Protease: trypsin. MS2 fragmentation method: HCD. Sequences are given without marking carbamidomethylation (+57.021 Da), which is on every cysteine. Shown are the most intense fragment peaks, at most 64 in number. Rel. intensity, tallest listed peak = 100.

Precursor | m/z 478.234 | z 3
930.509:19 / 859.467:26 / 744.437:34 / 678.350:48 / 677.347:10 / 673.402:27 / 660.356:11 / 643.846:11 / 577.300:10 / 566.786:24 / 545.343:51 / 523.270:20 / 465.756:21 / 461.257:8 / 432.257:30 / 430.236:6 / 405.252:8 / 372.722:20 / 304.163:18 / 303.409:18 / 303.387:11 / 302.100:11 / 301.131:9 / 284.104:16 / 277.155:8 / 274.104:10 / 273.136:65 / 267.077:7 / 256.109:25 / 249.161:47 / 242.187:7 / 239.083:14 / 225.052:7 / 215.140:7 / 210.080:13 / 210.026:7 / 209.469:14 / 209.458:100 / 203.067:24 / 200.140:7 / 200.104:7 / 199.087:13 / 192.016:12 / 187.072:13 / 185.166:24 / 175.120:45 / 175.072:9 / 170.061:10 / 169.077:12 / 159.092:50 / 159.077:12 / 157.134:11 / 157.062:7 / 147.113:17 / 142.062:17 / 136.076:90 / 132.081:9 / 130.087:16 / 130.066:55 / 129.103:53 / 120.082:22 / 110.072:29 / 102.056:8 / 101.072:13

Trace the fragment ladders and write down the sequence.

The precursor appears at m/z 478.234 with charge 3+; its neutral mass is 1431.680 Da.

y ladder, starting at 19.018 for water plus a proton, read from the C-terminus:
y1 175.120: +156.102 = R
y2 304.163: +129.043 = E
y3 432.257: +128.094 = K
y4 545.343: +113.086 = L/I
y5 673.402: +128.059 = Q
y6 744.437: +71.035 = A
y7 859.467: +115.030 = D
y8 930.509: +71.042 = A
The last y ion falls 502.18 short of MH+, which corresponds to a stretch of undetermined residues

These steps get as far as [gap 502.18]ADAQLKER, leaving the gaps open. Each L may be isoleucine.

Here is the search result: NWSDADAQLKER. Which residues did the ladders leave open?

502.18 = NWSD (calculated 502.181)
Calculated mass 1431.674 Da; observed 1431.680 Da.

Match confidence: 99%
Labelled peaks:
101.072,immonium Q
102.056,immonium E
159.092,immonium W
175.120,y1
273.136,a2
274.104,internal-SDA
284.104,b2-NH3
301.131,b2
302.100,internal-DAD
304.163,y2
372.722,y6^2
430.236,y7^2
432.257,y3
465.756,y8^2
523.270,y9^2
545.343,y4
566.786,y10^2
673.402,y5
744.437,y6
859.467,y7
930.509,y8